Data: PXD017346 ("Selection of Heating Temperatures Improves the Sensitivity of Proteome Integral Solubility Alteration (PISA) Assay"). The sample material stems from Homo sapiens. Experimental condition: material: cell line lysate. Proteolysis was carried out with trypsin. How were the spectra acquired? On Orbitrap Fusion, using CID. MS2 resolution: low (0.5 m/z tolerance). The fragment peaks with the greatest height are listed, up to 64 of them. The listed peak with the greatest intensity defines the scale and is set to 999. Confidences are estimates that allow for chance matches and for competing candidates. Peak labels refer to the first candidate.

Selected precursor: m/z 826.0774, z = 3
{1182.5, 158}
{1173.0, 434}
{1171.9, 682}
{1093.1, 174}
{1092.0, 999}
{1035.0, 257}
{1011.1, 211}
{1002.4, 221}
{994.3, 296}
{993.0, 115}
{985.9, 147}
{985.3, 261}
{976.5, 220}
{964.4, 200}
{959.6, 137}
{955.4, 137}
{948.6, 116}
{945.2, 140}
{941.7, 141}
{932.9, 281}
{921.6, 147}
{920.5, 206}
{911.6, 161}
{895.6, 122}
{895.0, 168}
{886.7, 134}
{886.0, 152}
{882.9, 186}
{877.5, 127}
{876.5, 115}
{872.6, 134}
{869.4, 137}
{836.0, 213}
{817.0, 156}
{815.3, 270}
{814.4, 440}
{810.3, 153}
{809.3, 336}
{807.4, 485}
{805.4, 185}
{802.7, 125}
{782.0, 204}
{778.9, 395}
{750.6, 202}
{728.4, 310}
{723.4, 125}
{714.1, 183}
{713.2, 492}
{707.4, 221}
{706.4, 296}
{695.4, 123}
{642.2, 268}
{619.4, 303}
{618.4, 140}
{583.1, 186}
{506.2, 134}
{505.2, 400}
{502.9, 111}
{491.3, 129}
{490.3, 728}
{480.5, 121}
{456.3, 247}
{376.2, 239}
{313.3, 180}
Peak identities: 376.2: y1 +K[TMT6plex], 490.3: y2 +N, 619.4: y3 +E, 706.4: y4 +S, 807.4: y5 +T, 920.5: y6 +L, 1011.1: y16²⁺, 456.3: b4, 642.2: b6 +DA, 955.4: b9 +AIE, 1182.5: b11 +NI, 778.9: b14²⁺ +ENM, 886.0: b16²⁺ +LT, 809.3: b8-NH3, 713.2: b7 or b13²⁺, 491.3: y2 13C, 810.3: b8-NH3 13C, 921.6: y6 13C
Sequences that fit:
1) NNNIDAAIENIENMLTSENK[TMT6plex] | 0.99
Mods: a TMT 6/10/11-plex tag on K20 | Calculated monoisotopic mass: 2475.2114 Da | Bond coverage: 10 of 19 | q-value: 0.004 | Protein: Leucine-rich PPR motif-containing protein, mitochondrial (LRPPRC, P42704) | Taxon: Homo sapiens | Measured neutral mass: 2475.210 Da | Stretches of unproven order: N1-I4, D5-A6, A7-E9, N10-I11, E12-M14